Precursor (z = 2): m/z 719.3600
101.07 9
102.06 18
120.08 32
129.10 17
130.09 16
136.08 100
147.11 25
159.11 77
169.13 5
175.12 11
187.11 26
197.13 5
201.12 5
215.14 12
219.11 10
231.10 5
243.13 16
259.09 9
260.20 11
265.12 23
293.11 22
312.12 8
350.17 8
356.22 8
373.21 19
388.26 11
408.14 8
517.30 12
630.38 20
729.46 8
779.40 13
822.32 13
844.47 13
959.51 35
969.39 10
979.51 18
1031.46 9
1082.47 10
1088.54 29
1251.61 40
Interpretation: SVYEN[Deamidated]DVLEQLK
Posterior probability: 99%
Mods: deamidation on N5
Chemical formula: C63H100N14O24
Monoisotopic mass: 1436.7035 Da
Precursor error: +1.4 ppm
Matched intensity: 76%
Backbone bonds with an ion: 10 of 11
From protein: Regulation of nuclear pre-mRNA domain-containing protein 1A (RPRD1A, Q96P16)
Protein positions: 115-126
Taxon: Homo sapiens
Ion assignments: {"imm(Q)": 101.07, "imm(E)": 102.06, "y1-H2O": 129.10, "y1-NH3": 130.09, "imm(Y)": 136.08, "y1": 147.11, "a2": 159.11, "b2": 187.11, "internal-LE-CO": 215.14, "internal-LE": 243.13, "y2": 260.20, "internal-YE-CO": 265.12, "internal-YE": 293.11, "b3": 350.17, "y6-H2O(2+)": 356.22, "y3": 388.26, "internal-YEN[Deamidated]": 408.14, "y4": 517.30, "y5": 630.38, "y6": 729.46, "y7": 844.47, "y8": 959.51, "y9": 1088.54, "y10": 1251.61}

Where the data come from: Organism of origin: Homo sapiens. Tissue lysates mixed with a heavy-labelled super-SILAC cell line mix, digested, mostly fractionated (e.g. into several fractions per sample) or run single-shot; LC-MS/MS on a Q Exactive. Sample conditions: material: cell line. For digestion, trypsin was used. Peptides were fragmented with HCD.